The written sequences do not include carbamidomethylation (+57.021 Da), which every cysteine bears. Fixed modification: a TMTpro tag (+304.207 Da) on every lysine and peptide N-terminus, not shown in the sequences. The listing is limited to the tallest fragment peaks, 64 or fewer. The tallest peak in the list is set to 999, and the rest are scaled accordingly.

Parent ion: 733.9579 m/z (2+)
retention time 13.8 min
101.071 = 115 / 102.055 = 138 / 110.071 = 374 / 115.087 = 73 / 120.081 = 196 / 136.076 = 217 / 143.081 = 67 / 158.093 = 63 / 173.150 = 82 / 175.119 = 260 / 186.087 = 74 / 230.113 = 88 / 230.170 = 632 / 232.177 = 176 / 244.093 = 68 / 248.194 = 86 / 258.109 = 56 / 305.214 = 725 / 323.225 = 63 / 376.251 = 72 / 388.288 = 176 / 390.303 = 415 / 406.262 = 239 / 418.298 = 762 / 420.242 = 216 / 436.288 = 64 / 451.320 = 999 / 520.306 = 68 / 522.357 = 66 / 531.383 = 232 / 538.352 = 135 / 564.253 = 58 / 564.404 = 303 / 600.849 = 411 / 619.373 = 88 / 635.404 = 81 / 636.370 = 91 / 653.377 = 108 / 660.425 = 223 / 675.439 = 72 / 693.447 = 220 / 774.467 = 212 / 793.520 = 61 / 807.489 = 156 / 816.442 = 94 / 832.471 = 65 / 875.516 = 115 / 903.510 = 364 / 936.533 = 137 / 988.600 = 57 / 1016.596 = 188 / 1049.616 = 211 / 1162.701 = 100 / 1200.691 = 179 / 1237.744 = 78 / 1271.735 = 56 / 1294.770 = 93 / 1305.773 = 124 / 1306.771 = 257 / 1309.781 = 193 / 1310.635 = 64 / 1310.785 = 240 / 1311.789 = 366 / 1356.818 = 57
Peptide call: IIENELK
Chance of being right: 50%
Could also be: ILENELK (50%)
Peak labels (top candidate): 451.320: y1, 564.404: y2, 693.447: y3, 807.489: y4, 936.533: y5, 1049.616: y6, 418.298: b1, 531.383: b2, 660.425: b3, 774.467: b4, 903.510: b5, 1016.596: b6, 675.439: y3-H2O, 390.303: a1, 875.516: a5, 988.600: a6, 102.055: immonium E, 305.214: intact tag

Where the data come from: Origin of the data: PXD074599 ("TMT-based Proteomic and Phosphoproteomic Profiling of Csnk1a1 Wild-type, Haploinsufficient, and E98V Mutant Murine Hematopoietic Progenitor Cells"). Origin (species): Mus musculus. Conditions of this sample: material: hematopoietic progenitor cells; extract: total proteome; mixed genotypes: Csnk1a1 wild type, heterozygous floxed, haploinsufficient, E98V mutant; fraction: 28. Proteolysis was carried out with trypsin. Acquisition details: instrument Orbitrap Exploris 480, fragmentation HCD.